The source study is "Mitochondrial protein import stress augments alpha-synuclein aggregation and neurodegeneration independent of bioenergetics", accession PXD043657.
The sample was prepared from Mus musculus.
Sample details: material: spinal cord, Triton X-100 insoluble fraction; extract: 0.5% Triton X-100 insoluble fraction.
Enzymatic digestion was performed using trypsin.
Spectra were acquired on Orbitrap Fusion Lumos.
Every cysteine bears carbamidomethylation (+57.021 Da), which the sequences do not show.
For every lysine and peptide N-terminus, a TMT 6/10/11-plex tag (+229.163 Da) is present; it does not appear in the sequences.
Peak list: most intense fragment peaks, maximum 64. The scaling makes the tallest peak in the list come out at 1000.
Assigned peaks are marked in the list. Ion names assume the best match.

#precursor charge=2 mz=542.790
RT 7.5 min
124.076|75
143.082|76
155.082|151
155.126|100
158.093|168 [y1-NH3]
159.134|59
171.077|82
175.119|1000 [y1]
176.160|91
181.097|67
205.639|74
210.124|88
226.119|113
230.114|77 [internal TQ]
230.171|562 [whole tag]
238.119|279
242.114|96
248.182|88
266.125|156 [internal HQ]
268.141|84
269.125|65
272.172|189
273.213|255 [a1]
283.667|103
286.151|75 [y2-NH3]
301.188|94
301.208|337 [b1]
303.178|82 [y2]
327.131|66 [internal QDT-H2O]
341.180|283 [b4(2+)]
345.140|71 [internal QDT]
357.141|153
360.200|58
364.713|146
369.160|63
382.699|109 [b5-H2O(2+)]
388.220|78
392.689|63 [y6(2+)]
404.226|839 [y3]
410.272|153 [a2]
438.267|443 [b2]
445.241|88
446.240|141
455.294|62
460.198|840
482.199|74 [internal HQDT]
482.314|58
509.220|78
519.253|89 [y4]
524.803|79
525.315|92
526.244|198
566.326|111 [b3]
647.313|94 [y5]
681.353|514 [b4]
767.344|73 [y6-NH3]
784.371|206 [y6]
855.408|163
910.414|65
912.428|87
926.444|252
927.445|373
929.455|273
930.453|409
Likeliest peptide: AHQDTQR
Confidence: 99%
Other possibilities: none in contention
Modifications: only the fixed ones
Elemental formula: C41[13C]4H74N15[15N]O15
Calculated mass: 1083.5624 Da
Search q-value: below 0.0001
Species: Mus musculus